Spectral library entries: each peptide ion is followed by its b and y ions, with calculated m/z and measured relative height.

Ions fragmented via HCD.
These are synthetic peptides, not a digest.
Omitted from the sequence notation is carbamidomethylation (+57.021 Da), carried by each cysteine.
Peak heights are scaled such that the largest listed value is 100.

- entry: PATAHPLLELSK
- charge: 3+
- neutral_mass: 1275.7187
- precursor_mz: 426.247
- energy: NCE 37
ProductMz    Abundance    assignment
147.113      100          y1
169.097      46           b2
234.145      91           y2
239.624      13           b5^2
270.145      41           b3
341.182      27           b4
344.692      33           b7^2
347.229      34           y3
401.235      22           b8^2
476.271      20           y4
478.241      52           b5
589.356      23           y5
590.340      25           y11^2
702.440      27           y6
799.492      54           y7
$$$$

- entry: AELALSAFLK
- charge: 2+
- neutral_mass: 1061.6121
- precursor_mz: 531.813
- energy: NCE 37
ProductMz    Abundance    assignment
147.113      14           y1
201.087      100          b2
260.197      24           y2
314.171      27           b3
339.713      1            y6^2
385.208      5            b4
407.265      26           y3
478.302      16           y4
498.292      1            b5
565.334      42           y5
656.361      1            b7
678.419      46           y6
749.456      51           y7
862.540      29           y8
991.582      1            y9
$$$$

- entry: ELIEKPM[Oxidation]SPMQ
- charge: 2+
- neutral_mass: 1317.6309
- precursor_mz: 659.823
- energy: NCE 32
ProductMz    Abundance    assignment
147.076      100          y1
243.134      33           b2
278.117      5            y2
375.170      14           y3
462.202      5            y4
706.290      14           y6
834.385      14           y7
963.427      19           y8
1076.511     17           y9
$$$$

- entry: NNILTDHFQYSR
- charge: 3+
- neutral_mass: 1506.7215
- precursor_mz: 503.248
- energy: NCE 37
ProductMz    Abundance    assignment
175.119      19           y1
229.093      52           b2
262.151      13           y2
277.140      1            y4^2
342.177      10           b3
419.204      71           y6^2
425.214      33           y3
476.717      21           y7^2
527.241      49           y8^2
553.273      59           y4
583.783      32           y9^2
640.325      4            y10^2
671.336      1            b6
700.341      100          y5
837.400      40           y6
952.427      22           y7
1053.475     19           y8
1166.559     5            y9
$$$$